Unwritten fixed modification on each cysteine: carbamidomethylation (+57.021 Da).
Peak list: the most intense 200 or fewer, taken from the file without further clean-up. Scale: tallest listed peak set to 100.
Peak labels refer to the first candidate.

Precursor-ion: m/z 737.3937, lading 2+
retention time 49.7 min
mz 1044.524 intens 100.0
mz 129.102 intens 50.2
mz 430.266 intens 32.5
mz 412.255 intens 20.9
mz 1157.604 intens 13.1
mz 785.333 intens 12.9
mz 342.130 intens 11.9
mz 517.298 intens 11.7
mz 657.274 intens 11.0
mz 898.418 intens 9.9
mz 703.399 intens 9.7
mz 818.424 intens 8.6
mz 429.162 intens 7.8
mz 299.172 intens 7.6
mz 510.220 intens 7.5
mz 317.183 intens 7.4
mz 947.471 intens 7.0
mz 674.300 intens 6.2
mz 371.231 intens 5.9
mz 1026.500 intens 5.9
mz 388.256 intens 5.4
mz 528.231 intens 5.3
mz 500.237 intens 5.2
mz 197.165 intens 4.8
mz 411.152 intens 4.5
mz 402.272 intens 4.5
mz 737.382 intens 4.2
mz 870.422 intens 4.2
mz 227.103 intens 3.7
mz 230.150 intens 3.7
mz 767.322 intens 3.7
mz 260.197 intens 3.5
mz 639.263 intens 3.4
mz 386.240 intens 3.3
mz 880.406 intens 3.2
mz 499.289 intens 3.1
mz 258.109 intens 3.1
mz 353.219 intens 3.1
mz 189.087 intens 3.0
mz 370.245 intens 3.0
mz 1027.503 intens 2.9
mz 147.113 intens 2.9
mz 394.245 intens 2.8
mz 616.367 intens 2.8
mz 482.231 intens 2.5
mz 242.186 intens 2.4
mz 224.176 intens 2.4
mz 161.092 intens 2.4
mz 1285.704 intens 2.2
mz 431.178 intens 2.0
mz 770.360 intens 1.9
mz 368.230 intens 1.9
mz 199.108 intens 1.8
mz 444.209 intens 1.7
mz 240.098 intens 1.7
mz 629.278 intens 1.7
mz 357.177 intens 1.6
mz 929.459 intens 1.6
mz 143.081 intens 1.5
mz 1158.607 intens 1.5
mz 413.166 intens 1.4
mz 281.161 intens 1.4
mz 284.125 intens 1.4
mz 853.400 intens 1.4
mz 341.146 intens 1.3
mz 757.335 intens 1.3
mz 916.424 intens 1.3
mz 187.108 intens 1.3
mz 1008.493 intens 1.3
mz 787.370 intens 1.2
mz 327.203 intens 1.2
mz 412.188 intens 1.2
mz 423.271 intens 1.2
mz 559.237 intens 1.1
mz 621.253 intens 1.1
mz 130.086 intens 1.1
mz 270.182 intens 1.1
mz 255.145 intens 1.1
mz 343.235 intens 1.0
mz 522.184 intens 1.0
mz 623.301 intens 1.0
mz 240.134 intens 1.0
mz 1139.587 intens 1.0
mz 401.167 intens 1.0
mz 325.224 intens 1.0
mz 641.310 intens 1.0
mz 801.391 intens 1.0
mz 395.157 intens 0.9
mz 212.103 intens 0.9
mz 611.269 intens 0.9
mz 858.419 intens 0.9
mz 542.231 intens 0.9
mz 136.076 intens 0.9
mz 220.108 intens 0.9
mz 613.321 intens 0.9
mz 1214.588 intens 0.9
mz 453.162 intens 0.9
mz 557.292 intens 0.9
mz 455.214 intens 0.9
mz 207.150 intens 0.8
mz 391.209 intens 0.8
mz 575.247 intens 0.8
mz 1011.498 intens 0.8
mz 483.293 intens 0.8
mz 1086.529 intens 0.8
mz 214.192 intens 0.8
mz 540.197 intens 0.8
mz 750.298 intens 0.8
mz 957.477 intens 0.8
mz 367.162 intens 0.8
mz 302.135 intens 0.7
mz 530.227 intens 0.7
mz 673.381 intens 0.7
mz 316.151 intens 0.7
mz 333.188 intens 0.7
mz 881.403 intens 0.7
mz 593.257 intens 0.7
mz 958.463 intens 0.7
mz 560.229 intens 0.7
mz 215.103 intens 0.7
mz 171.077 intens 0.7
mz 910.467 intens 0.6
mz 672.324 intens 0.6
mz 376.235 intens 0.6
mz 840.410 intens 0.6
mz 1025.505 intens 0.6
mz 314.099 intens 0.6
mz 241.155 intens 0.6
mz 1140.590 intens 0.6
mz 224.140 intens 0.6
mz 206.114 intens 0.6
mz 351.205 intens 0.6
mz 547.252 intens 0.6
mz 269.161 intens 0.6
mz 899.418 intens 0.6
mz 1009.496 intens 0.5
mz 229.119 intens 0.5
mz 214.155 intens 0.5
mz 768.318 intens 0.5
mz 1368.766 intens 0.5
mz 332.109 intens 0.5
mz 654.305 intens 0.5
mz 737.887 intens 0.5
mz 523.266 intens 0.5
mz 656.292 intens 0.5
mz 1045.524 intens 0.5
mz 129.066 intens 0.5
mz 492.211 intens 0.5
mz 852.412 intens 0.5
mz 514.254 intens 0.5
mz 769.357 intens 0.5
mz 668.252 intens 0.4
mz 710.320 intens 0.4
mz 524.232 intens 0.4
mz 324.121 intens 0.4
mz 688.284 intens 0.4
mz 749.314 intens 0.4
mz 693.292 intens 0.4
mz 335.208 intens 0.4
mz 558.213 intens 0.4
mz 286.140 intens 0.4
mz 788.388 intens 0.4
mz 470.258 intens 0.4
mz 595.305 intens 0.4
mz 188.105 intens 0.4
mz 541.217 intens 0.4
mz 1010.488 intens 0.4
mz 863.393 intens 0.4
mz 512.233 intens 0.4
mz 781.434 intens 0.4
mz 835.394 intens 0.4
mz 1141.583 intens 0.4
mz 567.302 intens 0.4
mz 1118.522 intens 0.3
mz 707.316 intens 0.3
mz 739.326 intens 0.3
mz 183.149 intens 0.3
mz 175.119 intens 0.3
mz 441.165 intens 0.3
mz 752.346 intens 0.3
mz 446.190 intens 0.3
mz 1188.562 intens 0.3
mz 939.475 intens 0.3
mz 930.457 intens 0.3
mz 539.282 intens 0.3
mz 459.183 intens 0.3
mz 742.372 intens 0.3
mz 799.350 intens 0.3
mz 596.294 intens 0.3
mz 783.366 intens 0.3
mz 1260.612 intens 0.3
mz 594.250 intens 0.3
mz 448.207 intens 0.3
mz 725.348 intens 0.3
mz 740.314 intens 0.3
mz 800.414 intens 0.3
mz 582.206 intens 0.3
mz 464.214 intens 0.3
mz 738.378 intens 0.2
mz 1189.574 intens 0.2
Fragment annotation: 147.11: y1+; 260.20: y2+; 388.26: y3+; 517.30: y4+; 616.37: y5+; 703.40: y6+; 818.42: y7+; 947.47: y8+; 1044.52: y9+; 1157.60: y10+; 1285.70: y11+; 189.09: b2+; 317.18: b3+; 430.27: b4+; 858.42: b8+; 1086.53: b10+; 1214.59: b11+; 129.10: y1-H2O+; 130.09: y1-NH3+; 242.19: y2-H2O+; 370.25: y3-H2O+; 371.23: y3-NH3+; 499.29: y4-H2O+; 800.41: y7-H2O+; 801.39: y7-NH3+; 929.46: y8-H2O+; 514.25: y9-NH3++; 1139.59: y10-H2O+; 171.08: b2-H2O+; 299.17: b3-H2O+; 412.26: b4-H2O+; 840.41: b8-H2O+; 939.48: b9-H2O+; 161.09: a2+; 402.27: a4+; 187.11: int. SV; 199.11: int. PE-CO; 227.10: int. PE; 229.12: int. VE; 230.15: int. TK; 240.10: int. EQ-H2O; 258.11: int. EQ; 284.13: int. DSV-H2O; 302.14: int. DSV; 314.10: int. EDS-H2O; 316.15: int. SVE; 324.12: int. PED-H2O; 325.22: int. TKL-H2O; 332.11: int. EDS; 342.13: int. PED; 343.24: int. TKL; 357.18: int. VEQ; 429.16: int. PEDS; 431.18: int. EDSV; 444.21: int. SVEQ; 455.21: int. LPED; 470.26: int. VEQL; 528.23: int. PEDSV; 657.27: int. PEDSVE; 930.46: y8-H2O+ iso1; 1045.52: y9+ iso1; 1140.59: y10-H2O+ iso1; 1158.61: y10+ iso1
Possible sequences:
  STKLPEDSVEQLK (99%)
Mods: none
Formula: C63H108N16O24
Cleavages seen: 11 of 12
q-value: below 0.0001
Residues the ladder does not order: S1-T2

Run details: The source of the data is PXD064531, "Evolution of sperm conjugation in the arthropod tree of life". The sample: organism: Cuerna striata; material: spermatostyles (pooled from several males); extract: SDS-PAGE gel slice, in-gel tryptic digest; fraction: gel slice 3. Digestion was done with trypsin. Note that the instrument was Orbitrap Fusion Lumos.